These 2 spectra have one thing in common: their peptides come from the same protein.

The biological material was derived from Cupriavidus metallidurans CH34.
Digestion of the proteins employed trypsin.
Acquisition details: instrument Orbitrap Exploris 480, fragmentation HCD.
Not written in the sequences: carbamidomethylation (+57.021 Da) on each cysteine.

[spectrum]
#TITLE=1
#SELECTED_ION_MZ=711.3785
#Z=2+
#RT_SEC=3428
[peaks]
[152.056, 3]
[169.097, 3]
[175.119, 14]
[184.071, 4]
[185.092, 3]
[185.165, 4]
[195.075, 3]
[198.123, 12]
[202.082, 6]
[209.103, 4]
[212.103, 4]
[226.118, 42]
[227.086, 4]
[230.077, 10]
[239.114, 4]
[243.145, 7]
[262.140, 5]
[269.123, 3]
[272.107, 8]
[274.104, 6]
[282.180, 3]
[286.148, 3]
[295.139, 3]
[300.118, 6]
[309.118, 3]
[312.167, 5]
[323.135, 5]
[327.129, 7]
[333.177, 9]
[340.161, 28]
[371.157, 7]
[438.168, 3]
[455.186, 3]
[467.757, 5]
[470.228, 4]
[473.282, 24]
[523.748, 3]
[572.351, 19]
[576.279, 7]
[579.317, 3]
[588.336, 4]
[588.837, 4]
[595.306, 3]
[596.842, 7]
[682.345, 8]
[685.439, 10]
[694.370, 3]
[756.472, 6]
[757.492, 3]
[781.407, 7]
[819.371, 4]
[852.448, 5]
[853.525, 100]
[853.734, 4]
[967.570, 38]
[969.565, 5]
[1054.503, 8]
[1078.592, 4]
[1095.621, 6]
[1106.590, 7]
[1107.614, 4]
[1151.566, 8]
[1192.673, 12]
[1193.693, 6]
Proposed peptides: {"NDPQNPALVGLQR": "99%"}
Ions assigned: 175.119 [y1]; 473.282 [y4]; 572.351 [y5]; 685.439 [y6]; 756.472 [y7]; 853.525 [y8]; 967.570 [y9]; 1095.621 [y10]; 1192.673 [y11]; 596.842 [y11^2]; 230.077 [b2]; 327.129 [b3]; 455.186 [b4]; 286.148 [y2-NH3]; 1078.592 [y10-NH3]; 588.336 [y11-NH3^2]; 309.118 [b3-H2O]; 438.168 [b4-NH3]; 202.082 [a2]; 169.097 [PA internal]; 198.123 [PQ-CO internal]; 212.103 [NP internal]; 226.118 [PQ internal]; 282.180 [PAL internal]; 340.161 [PQN internal]; 588.837 [y11-NH3^2 iso1]

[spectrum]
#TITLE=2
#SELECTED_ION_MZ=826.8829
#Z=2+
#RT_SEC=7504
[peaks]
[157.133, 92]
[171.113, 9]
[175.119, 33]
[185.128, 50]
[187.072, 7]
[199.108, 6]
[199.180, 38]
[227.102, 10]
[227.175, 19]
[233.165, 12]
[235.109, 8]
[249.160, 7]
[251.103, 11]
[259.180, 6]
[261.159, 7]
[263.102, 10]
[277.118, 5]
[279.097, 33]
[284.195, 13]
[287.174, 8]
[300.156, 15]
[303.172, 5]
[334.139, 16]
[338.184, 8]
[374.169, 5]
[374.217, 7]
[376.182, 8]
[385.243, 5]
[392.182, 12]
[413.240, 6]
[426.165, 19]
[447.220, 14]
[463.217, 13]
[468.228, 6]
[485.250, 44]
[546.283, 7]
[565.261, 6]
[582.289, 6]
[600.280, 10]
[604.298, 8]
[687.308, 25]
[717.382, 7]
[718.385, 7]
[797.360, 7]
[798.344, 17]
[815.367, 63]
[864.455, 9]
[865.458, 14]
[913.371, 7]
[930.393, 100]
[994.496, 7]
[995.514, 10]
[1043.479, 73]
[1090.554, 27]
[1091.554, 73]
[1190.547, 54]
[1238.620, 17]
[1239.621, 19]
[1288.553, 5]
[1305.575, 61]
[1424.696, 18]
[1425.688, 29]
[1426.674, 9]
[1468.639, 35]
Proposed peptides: {"ALYDFLDQSDFYR": "99%"}
Ions assigned: 175.119 [y1]; 338.184 [y2]; 485.250 [y3]; 600.280 [y4]; 687.308 [y5]; 815.367 [y6]; 930.393 [y7]; 1043.479 [y8]; 1190.547 [y9]; 1305.575 [y10]; 1468.639 [y11]; 185.128 [b2]; 463.217 [b4]; 468.228 [y3-NH3]; 797.360 [y6-H2O]; 798.344 [y6-NH3]; 913.371 [y7-NH3]; 1288.553 [y10-NH3]; 157.133 [a2]; 233.165 [FL-CO internal]; 235.109 [DF-CO internal]; 251.103 [YD-CO internal]; 261.159 [FL internal]; 263.102 [DF internal]; 279.097 [YD internal]; 392.182 [LYD internal]; 426.165 [YDF internal]
Likely co-fragmented peptide: ILGEFPEFLTEAQR, charge 2, m/z 825.43; its peaks: 227.175 [b2]; 284.195 [b3]; 374.217 [y3]; 413.240 [b4]; 864.455 [y7]; 1090.554 [y9]

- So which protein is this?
  Phosphoserine aminotransferase (serC, Q1LQH5).

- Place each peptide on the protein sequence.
  NDPQNPALVGLQR (2-14), ALYDFLDQSDFYR (300-312).

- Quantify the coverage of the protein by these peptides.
  The covered part amounts to 26 of 387 residues (7%).